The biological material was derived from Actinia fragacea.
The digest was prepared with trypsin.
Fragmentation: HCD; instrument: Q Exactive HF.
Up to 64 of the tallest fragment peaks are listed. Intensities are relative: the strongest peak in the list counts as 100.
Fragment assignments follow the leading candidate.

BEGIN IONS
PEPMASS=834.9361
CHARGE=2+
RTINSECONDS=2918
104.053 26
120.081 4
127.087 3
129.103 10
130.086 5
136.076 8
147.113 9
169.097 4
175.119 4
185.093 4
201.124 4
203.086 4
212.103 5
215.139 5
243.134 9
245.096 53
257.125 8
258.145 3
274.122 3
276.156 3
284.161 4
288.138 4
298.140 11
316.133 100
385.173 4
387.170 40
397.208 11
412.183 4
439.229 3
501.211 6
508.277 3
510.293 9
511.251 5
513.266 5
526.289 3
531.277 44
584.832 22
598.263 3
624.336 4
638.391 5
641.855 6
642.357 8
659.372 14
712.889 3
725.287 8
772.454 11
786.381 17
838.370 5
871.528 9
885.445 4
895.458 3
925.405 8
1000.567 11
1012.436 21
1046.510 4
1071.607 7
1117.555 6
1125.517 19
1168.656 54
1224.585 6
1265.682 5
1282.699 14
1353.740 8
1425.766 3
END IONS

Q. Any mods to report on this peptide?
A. Yes, namely acetylation on the N-terminus.

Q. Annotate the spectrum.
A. 147.113 -> y1+ +K, 276.156 -> y2+ +E, 531.277 -> y5+ +PSA, 659.372 -> y6+ +K, 772.454 -> y7+ +L, 871.528 -> y8+ +V, 1000.567 -> y9+ +E, 1071.607 -> y10+ +A, 1168.656 -> y11+ +P, 584.832 -> y11++, 1282.699 -> y12+ +N, 641.855 -> y12++, 1353.740 -> y13+ +A, 712.889 -> y14++ +A, 245.096 -> b2+ +[Acetyl]-AM, 316.133 -> b3+ +A, 387.170 -> b4+ +A, 501.211 -> b5+ +N, 598.263 -> b6+ +P, 129.103 -> y1-H2O+, 130.086 -> y1-NH3+, 258.145 -> y2-H2O+, 513.266 -> y5-H2O+, 1265.682 -> y12-NH3+, 288.138 -> a3+, 169.097 -> internal PA, 185.093 -> internal PS, 203.086 -> internal MA, 212.103 -> internal NP, 257.125 -> internal AAN, 274.122 -> internal MAA, 298.140 -> internal PAE, 385.173 -> internal PSAE, 397.208 -> internal PAEV, 412.183 -> internal NPAE, 510.293 -> internal PAEVL, 638.391 -> internal PAEVLK, 104.053 -> immonium M, 642.357 -> y12++ isotope

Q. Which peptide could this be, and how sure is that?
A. [Acetyl]-AMAANPAEVLKPSAEK (confident, 99%)

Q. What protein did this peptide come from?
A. NACHT, LRR and PYD domains-containing protein 12-like (LOC116298583, A0A6P8I4Y3, Actinia tenebrosa), residues 2 to 17.

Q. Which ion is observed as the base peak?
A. Peak m/z 316.133 -> b3+: the first 3 residues (AMA), charge 1+.

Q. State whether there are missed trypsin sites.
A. None were missed.